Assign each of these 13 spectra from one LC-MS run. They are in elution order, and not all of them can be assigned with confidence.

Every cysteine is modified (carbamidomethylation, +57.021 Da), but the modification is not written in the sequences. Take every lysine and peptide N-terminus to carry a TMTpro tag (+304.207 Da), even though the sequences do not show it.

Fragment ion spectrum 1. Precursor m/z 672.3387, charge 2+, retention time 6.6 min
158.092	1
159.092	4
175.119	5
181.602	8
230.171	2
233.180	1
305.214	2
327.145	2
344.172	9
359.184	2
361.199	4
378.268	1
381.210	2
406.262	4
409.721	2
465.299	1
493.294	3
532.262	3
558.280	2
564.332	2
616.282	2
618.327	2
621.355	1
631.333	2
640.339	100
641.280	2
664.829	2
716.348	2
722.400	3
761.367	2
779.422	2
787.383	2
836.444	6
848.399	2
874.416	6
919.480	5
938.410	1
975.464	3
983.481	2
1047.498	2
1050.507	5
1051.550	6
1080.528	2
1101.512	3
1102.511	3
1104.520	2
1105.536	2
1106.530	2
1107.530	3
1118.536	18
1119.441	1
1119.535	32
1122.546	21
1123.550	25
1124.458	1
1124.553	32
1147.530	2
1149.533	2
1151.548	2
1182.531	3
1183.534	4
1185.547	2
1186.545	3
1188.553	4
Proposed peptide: TSAGTGGM[Oxidation]WR (confidence 90%)
Calculated mass: 1342.6624 Da
Order taken from the database: none
Interpreted peaks: y1-NH3 at 158.092, imm. W at 159.092, y1 at 175.119, whole tag at 305.214, y2-NH3 at 344.172, y2 at 361.199, a1 at 378.268, b1 at 406.262, a2 at 465.299, b2 at 493.294, y5-CH4SO at 558.280, b3 at 564.332, b4 at 621.355, precursor-CH4SO++ at 640.339, y7-CH4SO at 716.348, b5 at 722.400, b6 at 779.422, y8-CH4SO at 787.383, b7 at 836.444, y9-CH4SO at 874.416, b8-CH4SO at 919.480, y9 at 938.410, b8 at 983.481, b9-H2O at 1151.548

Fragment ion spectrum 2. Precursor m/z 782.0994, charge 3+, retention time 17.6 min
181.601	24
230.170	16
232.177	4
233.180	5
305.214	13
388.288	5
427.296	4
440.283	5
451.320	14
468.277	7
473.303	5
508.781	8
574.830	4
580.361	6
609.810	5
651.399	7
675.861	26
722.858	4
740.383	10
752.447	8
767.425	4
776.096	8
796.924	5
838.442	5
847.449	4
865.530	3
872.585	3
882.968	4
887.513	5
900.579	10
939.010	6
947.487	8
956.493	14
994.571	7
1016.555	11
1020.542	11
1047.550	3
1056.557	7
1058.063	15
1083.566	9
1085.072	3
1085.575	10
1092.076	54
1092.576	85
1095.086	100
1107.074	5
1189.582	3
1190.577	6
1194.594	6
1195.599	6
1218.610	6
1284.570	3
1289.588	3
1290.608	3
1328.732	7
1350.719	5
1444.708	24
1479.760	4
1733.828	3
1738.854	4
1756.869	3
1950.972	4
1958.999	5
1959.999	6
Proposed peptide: YKPESDELTAEK + a sodium ion in place of a proton (+21.982 Da) (site open) (confidence 90%)
Protein match: Protein disulfide-isomerase (P4hb, P09103)
Protein's organism: Mus musculus
Interpreted peaks: whole tag at 305.214, a1 at 440.283, y1 at 451.320, b1 at 468.277, y6++ at 508.781, y2 at 580.361, y8++ at 609.810, y3 at 651.399, y10++ at 722.858, b7++ at 740.383, y4 at 752.447, precursor-H2O+++ at 776.096, b8++ at 796.924, b9-H2O++ at 838.442, b9++ at 847.449, y5 at 865.530, a2 at 872.585, b10++ at 882.968, b2 at 900.579, y11++ at 939.010, b11++ at 947.487, y6 at 1016.555, y8 at 1218.610, b6 at 1328.732, y10 at 1444.708, b7 at 1479.760

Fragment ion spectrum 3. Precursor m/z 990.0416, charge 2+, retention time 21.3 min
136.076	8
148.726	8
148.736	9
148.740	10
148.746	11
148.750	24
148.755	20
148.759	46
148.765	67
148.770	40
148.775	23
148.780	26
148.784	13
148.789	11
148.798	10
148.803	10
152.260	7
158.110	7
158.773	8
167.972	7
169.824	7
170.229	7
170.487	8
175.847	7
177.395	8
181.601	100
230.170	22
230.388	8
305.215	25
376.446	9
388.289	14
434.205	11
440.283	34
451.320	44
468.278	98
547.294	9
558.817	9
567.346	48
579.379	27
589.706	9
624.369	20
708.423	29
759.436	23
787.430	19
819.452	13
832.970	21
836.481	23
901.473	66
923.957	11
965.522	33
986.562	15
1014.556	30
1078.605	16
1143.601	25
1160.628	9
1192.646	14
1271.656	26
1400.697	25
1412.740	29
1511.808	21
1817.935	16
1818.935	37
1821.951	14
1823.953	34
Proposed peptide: YVGYNIEQEQK (confidence 99%)
Calculated mass: 1978.0657 Da
Order taken from the database: none
Interpreted peaks: imm. Y at 136.076, whole tag at 305.215, internal-VGYN at 434.205, a1 at 440.283, y1 at 451.320, b1 at 468.278, b2 at 567.346, y2 at 579.379, b3 at 624.369, y3 at 708.423, a4 at 759.436, b4 at 787.430, y4-NH3 at 819.452, y4 at 836.481, b5 at 901.473, y5 at 965.522, a6 at 986.562, b6 at 1014.556, y6 at 1078.605, b7 at 1143.601, y7 at 1192.646, b8 at 1271.656, b9 at 1400.697, y9 at 1412.740, y10 at 1511.808

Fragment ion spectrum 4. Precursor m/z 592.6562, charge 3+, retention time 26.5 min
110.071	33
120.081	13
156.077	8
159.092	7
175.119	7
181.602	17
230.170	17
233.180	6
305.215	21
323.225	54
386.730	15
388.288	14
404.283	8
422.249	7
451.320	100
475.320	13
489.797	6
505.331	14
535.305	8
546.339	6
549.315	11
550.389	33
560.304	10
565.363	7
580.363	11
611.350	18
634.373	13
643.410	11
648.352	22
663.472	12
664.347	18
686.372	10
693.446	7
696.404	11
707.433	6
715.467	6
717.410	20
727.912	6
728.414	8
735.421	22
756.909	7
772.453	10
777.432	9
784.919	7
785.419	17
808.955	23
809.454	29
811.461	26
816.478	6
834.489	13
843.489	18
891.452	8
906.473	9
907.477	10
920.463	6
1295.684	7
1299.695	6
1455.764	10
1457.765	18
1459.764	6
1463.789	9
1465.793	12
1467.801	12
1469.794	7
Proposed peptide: VTETVMN[Deamidated]GGMK (confidence 90%)
Calculated mass: 1774.9454 Da
Protein match: Serine/threonine-protein phosphatase 6 regulatory subunit 3 (Ppp6r3, Q922D4)
Protein's organism: Mus musculus
Order taken from the database: M6-N7, G8-M10
Interpreted peaks: whole tag at 305.215, b1 at 404.283, y1 at 451.320, b2 at 505.331, b3 at 634.373, y4 at 696.404, b4-H2O at 717.410, b4 at 735.421, b5-H2O at 816.478, b5 at 834.489

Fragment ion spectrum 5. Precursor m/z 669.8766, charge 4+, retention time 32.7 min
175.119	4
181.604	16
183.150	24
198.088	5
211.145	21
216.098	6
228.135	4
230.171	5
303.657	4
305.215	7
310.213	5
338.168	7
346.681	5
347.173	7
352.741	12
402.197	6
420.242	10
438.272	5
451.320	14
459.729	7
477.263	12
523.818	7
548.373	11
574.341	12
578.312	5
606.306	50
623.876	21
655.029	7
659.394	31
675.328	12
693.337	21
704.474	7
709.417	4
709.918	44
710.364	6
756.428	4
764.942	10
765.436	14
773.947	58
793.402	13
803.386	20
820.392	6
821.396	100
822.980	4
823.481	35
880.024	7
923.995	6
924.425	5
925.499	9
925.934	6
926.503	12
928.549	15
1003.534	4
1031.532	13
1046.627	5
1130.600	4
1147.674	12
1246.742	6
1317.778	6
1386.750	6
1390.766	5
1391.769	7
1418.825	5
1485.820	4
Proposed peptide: N[Deamidated]GESQPLVQTAVTNIDRPK (confidence 99%)
Calculated mass: 2675.4739 Da
Order taken from the database: N14-D16
Interpreted peaks: internal-PL-CO at 183.150, internal-SQ-H2O at 198.088, internal-PL at 211.145, internal-SQ at 216.098, internal-VQ at 228.135, whole tag at 305.215, internal-PLV at 310.213, y3++ at 352.741, b1 at 420.242, internal-QPLV at 438.272, y1 at 451.320, b2 at 477.263, y6++ at 523.818, y2 at 548.373, y7++ at 574.341, a3 at 578.312, b3 at 606.306, y8++ at 623.876, y9++ at 659.394, b4-H2O at 675.328, b4 at 693.337, y3 at 704.474, y10++ at 709.918, y11-H2O++ at 764.942, y11-NH3++ at 765.436, y11++ at 773.947, a5 at 793.402, b5-H2O at 803.386, b5 at 821.396, y12++ at 823.481, y13++ at 880.024, y14++ at 928.549, a7 at 1003.534, b7 at 1031.532, y6 at 1046.627, b8 at 1130.600, y7 at 1147.674, y8 at 1246.742, y9 at 1317.778, y10 at 1418.825

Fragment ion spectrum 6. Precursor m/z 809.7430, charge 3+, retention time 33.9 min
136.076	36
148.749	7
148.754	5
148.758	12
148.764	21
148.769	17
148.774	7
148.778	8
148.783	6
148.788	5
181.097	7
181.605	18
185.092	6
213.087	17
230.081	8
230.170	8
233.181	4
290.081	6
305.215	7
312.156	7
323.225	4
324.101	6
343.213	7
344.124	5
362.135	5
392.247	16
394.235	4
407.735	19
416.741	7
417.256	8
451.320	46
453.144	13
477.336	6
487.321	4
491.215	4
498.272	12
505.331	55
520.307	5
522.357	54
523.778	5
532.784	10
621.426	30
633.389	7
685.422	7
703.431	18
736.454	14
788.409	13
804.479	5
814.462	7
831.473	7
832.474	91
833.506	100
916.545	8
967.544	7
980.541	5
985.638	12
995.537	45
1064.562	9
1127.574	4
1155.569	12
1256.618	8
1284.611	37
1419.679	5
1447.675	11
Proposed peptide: SLPTEYCEYM[Oxidation]PDVAK (confidence 99%)
Calculated mass: 2426.1995 Da
Protein match: Density-regulated protein (Denr, Q9CQJ6)
Protein's organism: Mus musculus
Order taken from the database: P3-T4
Interpreted peaks: imm. Y at 136.076, internal-PD-CO at 185.092, internal-PD at 213.087, internal-CE at 290.081, whole tag at 305.215, internal-PDV at 312.156, internal-YC at 324.101, b1 at 392.247, y5++ at 417.256, y1 at 451.320, internal-EYC at 453.144, a2 at 477.336, b2-H2O at 487.321, internal-PTEY at 491.215, b2 at 505.331, y2 at 522.357, y3 at 621.426, b4-H2O at 685.422, b4 at 703.431, y4 at 736.454, precursor-CH4SO+++ at 788.409, a5 at 804.479, b5-H2O at 814.462, b5 at 832.474, y5 at 833.506, y6-CH4SO at 916.545, a6 at 967.544, y6 at 980.541, b6 at 995.537, a7 at 1127.574, b7 at 1155.569, a8 at 1256.618, b8 at 1284.611, a9 at 1419.679, b9 at 1447.675

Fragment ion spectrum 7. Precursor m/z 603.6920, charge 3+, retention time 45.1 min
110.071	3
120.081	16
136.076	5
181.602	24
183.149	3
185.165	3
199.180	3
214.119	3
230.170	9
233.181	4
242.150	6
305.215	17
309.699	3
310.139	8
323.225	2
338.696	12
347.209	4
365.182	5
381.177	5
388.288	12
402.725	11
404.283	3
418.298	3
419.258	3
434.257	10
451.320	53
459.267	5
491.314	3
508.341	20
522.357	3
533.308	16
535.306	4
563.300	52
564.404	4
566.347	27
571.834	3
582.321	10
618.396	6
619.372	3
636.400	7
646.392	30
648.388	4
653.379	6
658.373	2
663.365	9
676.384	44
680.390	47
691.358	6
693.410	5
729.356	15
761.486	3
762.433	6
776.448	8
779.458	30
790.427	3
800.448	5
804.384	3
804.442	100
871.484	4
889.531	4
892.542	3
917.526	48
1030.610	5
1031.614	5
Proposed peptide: EELQLIVNDK (confidence 99%)
Calculated mass: 1808.0541 Da
Protein match: 26S proteasome regulatory subunit 8 (Psmc5, P62196)
Protein's organism: Mus musculus
Order taken from the database: none
Interpreted peaks: internal-VN at 214.119, internal-LQ at 242.150, whole tag at 305.215, b1 at 434.257, y1 at 451.320, a2 at 535.306, b2 at 563.300, y2 at 566.347, a3 at 648.388, b3-H2O at 658.373, y3-NH3 at 663.365, b3 at 676.384, y3 at 680.390, y4-NH3 at 762.433, a4 at 776.448, y4 at 779.458, b4 at 804.442, a5 at 889.531, y5 at 892.542, b5 at 917.526, b6 at 1030.610, b6 isotope at 1031.614

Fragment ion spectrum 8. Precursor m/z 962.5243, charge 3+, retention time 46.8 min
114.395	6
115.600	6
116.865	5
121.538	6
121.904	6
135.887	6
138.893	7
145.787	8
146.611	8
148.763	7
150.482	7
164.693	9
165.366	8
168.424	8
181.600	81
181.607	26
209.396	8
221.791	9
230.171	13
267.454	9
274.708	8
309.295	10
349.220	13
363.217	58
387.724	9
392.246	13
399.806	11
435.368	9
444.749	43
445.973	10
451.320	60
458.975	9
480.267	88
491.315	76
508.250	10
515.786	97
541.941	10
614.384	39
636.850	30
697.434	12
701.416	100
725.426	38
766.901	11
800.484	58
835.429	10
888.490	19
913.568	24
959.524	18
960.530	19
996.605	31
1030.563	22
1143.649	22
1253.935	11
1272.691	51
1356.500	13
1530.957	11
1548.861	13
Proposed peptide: SVPHYAAIEPNGNGLM[Oxidation]IVSYK as its M+1 isotope (confidence 95%)
Calculated mass: 2883.5450 Da
Protein match: NudC domain-containing protein 1 (Nudcd1, Q6PIP5)
Protein's organism: Mus musculus
Order taken from the database: P3-H4, P10-M16
Interpreted peaks: b4++ at 363.217, b1 at 392.246, b5++ at 444.749, y1 at 451.320, b6++ at 480.267, b2 at 491.315, b7++ at 515.786, y2 at 614.384, b9++ at 636.850, a4 at 697.434, y3 at 701.416, b4 at 725.426, y4 at 800.484, b5 at 888.490, y5 at 913.568, b6 at 959.524, b6 isotope at 960.530, y6-CH4SO at 996.605, b7 at 1030.563, b8 at 1143.649, b9 at 1272.691, y12-CH4SO at 1548.861

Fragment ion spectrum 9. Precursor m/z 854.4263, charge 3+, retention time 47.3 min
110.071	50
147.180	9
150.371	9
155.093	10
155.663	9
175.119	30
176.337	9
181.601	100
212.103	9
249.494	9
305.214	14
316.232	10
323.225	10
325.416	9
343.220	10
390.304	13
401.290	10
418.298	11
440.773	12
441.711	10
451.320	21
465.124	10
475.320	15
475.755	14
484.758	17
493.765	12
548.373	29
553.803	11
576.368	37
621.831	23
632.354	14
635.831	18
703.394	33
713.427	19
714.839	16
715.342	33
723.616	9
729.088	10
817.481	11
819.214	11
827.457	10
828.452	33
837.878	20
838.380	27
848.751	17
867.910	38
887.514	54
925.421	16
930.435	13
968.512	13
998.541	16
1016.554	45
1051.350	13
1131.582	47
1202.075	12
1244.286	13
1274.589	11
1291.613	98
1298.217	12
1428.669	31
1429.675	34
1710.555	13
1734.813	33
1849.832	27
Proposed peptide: IGTHN[Deamidated]GTFHCDEALACALLR (confidence 95%)
Calculated mass: 2560.2487 Da
Protein match: MYG1 exonuclease (Myg1, Q9JK81)
Protein's organism: Mus musculus
Order taken from the database: G6-T7, A13-L14, C16-A17
Interpreted peaks: imm. H at 110.071, y1 at 175.119, whole tag at 305.214, a1 at 390.304, y3 at 401.290, b1 at 418.298, b2 at 475.320, b7-H2O++ at 484.758, b7++ at 493.765, a3 at 548.373, b3 at 576.368, y5 at 632.354, b9++ at 635.831, y6 at 703.394, b4 at 713.427, y12++ at 714.839, b5 at 828.452, b12++ at 837.878, b12++ isotope at 838.380, precursor-NH3+++ at 848.751, y8 at 887.514, b7-H2O at 968.512, y9-H2O at 998.541, y9 at 1016.554, y10 at 1131.582, y11-NH3 at 1274.589, y11 at 1291.613, y12 at 1428.669, y12 isotope at 1429.675

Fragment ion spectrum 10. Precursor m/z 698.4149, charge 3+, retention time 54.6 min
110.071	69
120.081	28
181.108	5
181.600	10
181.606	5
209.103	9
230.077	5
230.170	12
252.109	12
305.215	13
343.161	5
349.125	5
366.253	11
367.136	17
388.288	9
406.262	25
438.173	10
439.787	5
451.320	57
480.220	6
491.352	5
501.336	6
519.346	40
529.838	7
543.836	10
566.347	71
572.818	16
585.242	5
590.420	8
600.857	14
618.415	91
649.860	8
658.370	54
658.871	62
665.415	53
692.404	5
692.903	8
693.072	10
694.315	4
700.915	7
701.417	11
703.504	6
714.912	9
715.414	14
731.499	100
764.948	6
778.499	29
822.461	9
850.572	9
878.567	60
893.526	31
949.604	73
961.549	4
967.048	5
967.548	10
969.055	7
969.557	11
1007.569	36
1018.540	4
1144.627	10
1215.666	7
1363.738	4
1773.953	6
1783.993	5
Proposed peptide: TIVLFAHNDLVDK (confidence 99%)
Calculated mass: 2092.2178 Da
Protein match: DNA replication licensing factor MCM4 (Mcm4, P49717)
Protein's organism: Mus musculus
Order taken from the database: none
Interpreted peaks: imm. H at 110.071, imm. F at 120.081, internal-AH-CO at 181.108, internal-AH at 209.103, internal-ND at 230.077, internal-HN at 252.109, whole tag at 305.215, internal-NDL at 343.161, internal-HND at 367.136, b1 at 406.262, internal-AHND at 438.173, y1 at 451.320, internal-HNDL at 480.220, a2 at 491.352, b2-H2O at 501.336, b2 at 519.346, b7++ at 543.836, y2 at 566.347, y7++ at 572.818, a3 at 590.420, b8++ at 600.857, b3 at 618.415, b9-NH3++ at 649.860, b9++ at 658.370, b9++ isotope at 658.871, y3 at 665.415, precursor-H2O+++ at 692.404, a4 at 703.504, b10++ at 714.912, b10++ isotope at 715.414, b4 at 731.499, y4 at 778.499, a5 at 850.572, b5 at 878.567, y5 at 893.526, b6 at 949.604, y6 at 1007.569, y7 at 1144.627, y8 at 1215.666

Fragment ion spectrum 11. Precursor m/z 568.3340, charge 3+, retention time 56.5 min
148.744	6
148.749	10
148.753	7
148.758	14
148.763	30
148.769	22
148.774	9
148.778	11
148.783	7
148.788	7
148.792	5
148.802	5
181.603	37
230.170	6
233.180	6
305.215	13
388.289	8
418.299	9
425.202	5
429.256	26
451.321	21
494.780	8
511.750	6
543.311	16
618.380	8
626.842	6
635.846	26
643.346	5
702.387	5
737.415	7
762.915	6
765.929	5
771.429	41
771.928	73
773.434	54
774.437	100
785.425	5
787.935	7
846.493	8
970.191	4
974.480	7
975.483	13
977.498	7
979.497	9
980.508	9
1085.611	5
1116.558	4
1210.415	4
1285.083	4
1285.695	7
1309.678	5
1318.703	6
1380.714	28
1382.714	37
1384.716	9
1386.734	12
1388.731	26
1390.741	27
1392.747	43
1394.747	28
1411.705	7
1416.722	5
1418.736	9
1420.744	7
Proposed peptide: no confident match

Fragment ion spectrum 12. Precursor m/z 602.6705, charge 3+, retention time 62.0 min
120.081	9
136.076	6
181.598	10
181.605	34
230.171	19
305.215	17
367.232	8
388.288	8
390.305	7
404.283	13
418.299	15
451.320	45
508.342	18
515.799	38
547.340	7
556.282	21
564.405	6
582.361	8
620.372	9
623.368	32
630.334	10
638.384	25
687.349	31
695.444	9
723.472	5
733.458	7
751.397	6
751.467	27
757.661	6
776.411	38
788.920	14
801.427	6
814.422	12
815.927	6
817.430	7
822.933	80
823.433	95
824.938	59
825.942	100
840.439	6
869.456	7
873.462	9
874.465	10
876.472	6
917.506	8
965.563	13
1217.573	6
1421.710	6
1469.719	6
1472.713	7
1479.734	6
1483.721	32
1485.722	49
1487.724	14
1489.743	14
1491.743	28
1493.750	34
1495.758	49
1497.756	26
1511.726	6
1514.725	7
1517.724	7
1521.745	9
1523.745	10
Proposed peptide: LENDIAEIMK + a sodium ion in place of a proton (+21.982 Da) (site open) (confidence 40%) / something unlisted (confidence 60%)
Interpreted peaks: whole tag at 305.215, a1 at 390.305, b1 at 418.299, y1 at 451.320, y6++ at 515.799, b2 at 547.340, y2 at 582.361, y8++ at 630.334, y3 at 695.444, b4 at 776.411, y5 at 917.506

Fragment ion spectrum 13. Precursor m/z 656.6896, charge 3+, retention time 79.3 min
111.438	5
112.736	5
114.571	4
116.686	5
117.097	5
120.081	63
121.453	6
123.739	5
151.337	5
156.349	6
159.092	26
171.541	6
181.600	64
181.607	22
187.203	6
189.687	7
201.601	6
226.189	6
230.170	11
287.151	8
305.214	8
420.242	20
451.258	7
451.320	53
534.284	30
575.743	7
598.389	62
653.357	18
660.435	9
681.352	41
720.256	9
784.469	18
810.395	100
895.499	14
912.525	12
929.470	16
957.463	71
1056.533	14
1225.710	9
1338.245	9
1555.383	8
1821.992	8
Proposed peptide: DNFEFVQWFK (confidence 99%)
Calculated mass: 1967.0438 Da
Protein match: Microtubule-associated protein RP/EB family member 1 (Mapre1, Q61166)
Protein's organism: Mus musculus
Order taken from the database: none
Interpreted peaks: imm. F at 120.081, imm. W at 159.092, whole tag at 305.214, b1 at 420.242, y1 at 451.320, b2 at 534.284, y2 at 598.389, a3 at 653.357, b3 at 681.352, y3 at 784.469, b4 at 810.395, y4-NH3 at 895.499, y4 at 912.525, a5 at 929.470, b5 at 957.463, b6 at 1056.533

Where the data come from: The sample derives from Mus musculus. Recorded for this sample: multiplex: pooled TMTpro-16plex channels of mixed experimental conditions. The protein sample was treated with trypsin for digestion. Setup: Orbitrap Eclipse, HCD.